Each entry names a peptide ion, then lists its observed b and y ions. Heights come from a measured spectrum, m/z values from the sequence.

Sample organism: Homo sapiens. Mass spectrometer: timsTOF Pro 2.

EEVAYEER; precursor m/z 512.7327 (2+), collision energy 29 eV
> 596.267 1.00 y4+
> 667.305 0.97 y5+
> 766.373 0.57 y6+
> 433.204 0.48 y3+
> 259.092 0.24 b2+
> 304.162 0.14 y2+
> 429.198 0.06 b4+
> 358.161 0.05 b3+
> 895.416 0.04 y7+
> 850.346 0.02 b7+
> 721.304 0.02 b6+

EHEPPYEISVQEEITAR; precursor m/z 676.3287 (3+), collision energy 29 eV
> 473.254 1.00 y8++
> 359.690 0.84 y6++
> 882.363 0.79 b7+
> 589.330 0.67 y5+
> 423.719 0.65 y7++
> 846.432 0.57 y7+
> 295.632 0.55 b5++
> 718.373 0.54 y6+
> 441.685 0.44 b7++
> 493.204 0.43 b4+
> 573.312 0.42 y10++
> 396.151 0.41 b3+
> 267.109 0.36 b2+
> 655.307 0.35 b11++
> 347.204 0.33 y3+
> 516.770 0.29 y9++
> 719.365 0.29 y12++
> 784.349 0.29 b13++
> 541.743 0.28 b9++
> 753.320 0.28 b6+
> 945.500 0.26 y8+
> 840.891 0.23 b14++
> 1032.532 0.23 y9+
> 460.288 0.21 y4+
> 995.447 0.20 b8+
> 498.227 0.19 b8++
> 719.828 0.19 b12++
> 1082.479 0.19 b9+
> 377.164 0.18 b6++
> 591.277 0.18 b10++
> 246.156 0.17 y2+
> 1181.547 0.17 b10+
> 891.415 0.16 b15++
> 590.257 0.08 b5+

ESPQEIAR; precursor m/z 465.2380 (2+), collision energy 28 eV
> 488.283 1.00 y4+
> 616.341 0.96 y5+
> 713.394 0.88 y6+
> 359.240 0.39 y3+
> 800.426 0.13 y7+
> 246.156 0.05 y2+

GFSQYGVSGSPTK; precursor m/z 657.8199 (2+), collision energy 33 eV
> 732.389 1.00 y8+
> 576.299 0.84 y6+
> 675.367 0.73 y7+
> 489.267 0.68 y5+
> 895.452 0.64 y9+
> 1023.511 0.56 y10+
> 205.097 0.49 b2+
> 432.245 0.48 y4+
> 1110.543 0.42 y11+
> 826.373 0.32 b8+
> 345.213 0.28 y3+
> 420.188 0.24 b4+
> 583.251 0.23 b5+
> 292.129 0.22 b3+

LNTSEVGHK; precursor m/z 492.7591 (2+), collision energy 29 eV
> 440.262 1.00 y4+
> 871.427 0.85 y8+
> 284.172 0.79 y2+
> 228.134 0.74 b2+
> 569.304 0.67 y5+
> 757.384 0.60 y7+
> 656.336 0.59 y6+
> 341.193 0.58 y3+
> 545.257 0.40 b5+

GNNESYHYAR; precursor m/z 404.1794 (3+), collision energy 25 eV
> 546.278 1.00 y4+
> 409.219 0.73 y3+
> 355.174 0.26 y5++
> 401.659 0.25 b7++
> 709.342 0.23 y5+
> 398.690 0.22 y6++
> 520.233 0.21 y8++
> 273.643 0.20 y4++
> 286.115 0.18 b3+
> 463.212 0.17 y7++
> 796.374 0.14 y6+
> 246.156 0.08 y2+
> 925.416 0.03 y7+

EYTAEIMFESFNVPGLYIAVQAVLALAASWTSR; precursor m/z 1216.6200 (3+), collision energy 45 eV
> 707.325 1.00 b6+
> 687.380 0.97 y13++
> 1044.086 0.47 y20++
> 549.278 0.45 y4+
> 778.384 0.40 y7+
> 985.434 0.37 b8+
> 1075.589 0.37 y10+
> 707.347 0.35 y6+
> 891.468 0.35 y8+
> 636.310 0.16 y5+

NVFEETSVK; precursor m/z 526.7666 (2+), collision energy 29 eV
> 839.415 1.00 y7+
> 692.346 0.48 y6+
> 434.261 0.34 y4+
> 563.304 0.26 y5+
> 333.213 0.15 y3+
> 361.187 0.15 b3+
> 246.181 0.10 y2+
> 490.230 0.09 b4+
> 720.320 0.08 b6+
> 938.483 0.07 y8+
> 906.420 0.04 b8+

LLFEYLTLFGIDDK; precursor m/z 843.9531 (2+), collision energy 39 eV
> 377.167 1.00 y3+
> 503.286 0.60 b4+
> 547.272 0.48 y5+
> 1184.620 0.46 y10+
> 779.434 0.40 b6+
> 694.341 0.20 y6+

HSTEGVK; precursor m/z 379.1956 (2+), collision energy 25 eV
> 512.210 1.00 b5+
> 432.245 0.91 y4+
> 611.278 0.82 b6+
> 303.203 0.64 y3+
> 326.146 0.49 b3+
> 455.188 0.36 b4+
> 533.293 0.32 y5+
> 620.325 0.31 y6+